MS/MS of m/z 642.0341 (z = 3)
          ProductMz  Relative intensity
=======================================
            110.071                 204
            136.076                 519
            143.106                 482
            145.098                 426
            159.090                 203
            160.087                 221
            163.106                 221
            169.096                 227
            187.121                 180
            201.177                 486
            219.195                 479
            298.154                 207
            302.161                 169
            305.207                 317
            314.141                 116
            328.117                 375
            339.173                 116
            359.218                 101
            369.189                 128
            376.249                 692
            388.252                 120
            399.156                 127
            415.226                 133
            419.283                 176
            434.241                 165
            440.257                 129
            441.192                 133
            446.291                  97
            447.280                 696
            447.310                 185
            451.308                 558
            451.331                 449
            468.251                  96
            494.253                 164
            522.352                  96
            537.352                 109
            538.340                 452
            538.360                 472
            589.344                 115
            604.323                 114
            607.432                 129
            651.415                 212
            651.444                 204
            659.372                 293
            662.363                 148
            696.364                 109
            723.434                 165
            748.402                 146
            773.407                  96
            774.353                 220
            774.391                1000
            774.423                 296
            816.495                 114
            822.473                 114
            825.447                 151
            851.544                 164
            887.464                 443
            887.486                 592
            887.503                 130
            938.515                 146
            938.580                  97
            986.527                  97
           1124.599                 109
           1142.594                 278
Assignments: 376.249 [b1], 447.280 [b2], 538.360 [y2], 651.444 [y3], 659.372 [b4], 774.391 [b5], 851.544 [y5], 887.486 [b6], 938.580 [y6], 986.527 [b7], 1142.594 [b9-H2O]
Sequence: [+304.2054]-AAPDDLVSSILSK[+304.2054] [99%]
Chemical formula: C71[13C]14H146N20[15N]2O27; Calculated monoisotopic mass: 1923.1138 Da; Precursor error: -17.3 ppm; Intensity explained: 29%; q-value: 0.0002; Precursor neutral mass: 1923.080 Da; Residues the ladder does not order: P3-D4, S9-I10, S12-K13

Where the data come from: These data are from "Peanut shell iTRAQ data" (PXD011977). Origin (species): Arachis hypogaea. Recorded for this sample: run type: fraction series; material: shell; extract: high-pH reversed-phase peptide fraction; itraq channels: mixed treatment conditions. For digestion, trypsin was used. Spectrometer: TripleTOF 5600.